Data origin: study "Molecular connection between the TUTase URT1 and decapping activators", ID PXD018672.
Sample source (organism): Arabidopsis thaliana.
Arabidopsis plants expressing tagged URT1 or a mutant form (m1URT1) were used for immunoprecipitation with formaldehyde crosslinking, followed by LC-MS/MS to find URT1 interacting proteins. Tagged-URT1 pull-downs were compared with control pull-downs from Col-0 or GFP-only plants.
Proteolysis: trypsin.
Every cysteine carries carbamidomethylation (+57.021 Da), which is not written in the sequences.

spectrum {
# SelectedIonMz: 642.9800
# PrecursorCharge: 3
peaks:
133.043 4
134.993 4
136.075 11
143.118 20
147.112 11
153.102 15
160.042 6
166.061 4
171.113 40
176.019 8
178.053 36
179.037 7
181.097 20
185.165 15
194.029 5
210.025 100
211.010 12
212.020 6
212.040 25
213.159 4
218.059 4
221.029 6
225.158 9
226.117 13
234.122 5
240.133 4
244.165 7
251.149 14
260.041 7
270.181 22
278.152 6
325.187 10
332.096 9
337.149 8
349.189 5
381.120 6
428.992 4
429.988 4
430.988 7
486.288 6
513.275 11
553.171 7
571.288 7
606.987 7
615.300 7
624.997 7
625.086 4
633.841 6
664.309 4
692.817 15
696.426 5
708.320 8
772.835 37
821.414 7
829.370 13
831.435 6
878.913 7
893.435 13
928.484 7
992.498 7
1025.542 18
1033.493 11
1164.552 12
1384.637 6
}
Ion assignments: C(cam) immonium 133.043 | Y immonium 136.075 | a2 143.118 | y1 147.112 | b2-H2O 153.102 | b2 171.113 | b3 270.181 | y2 278.152 | y3 349.189 | int. CGY 381.120 | y13++ 664.309 | y14++ 692.817 | y7 708.320 | y15++ 772.835 | y16++ 829.370 | y17++ 878.913 | y9 893.435 | y10 992.498 | y12 1164.552 | y14 1384.637
Proposed peptides:
- VAVICGYGDVGKGCAAAMK (0.99)
Modifications: only the fixed ones
Calculated mass: 1925.9162 Da
Share of listed intensity explained: 35%
Cleavages seen: 12 of 18
Precursor neutral mass: 1925.918 Da
Stretches of unproven order: V1-A2, G8-D9, G11-K12, G13-A16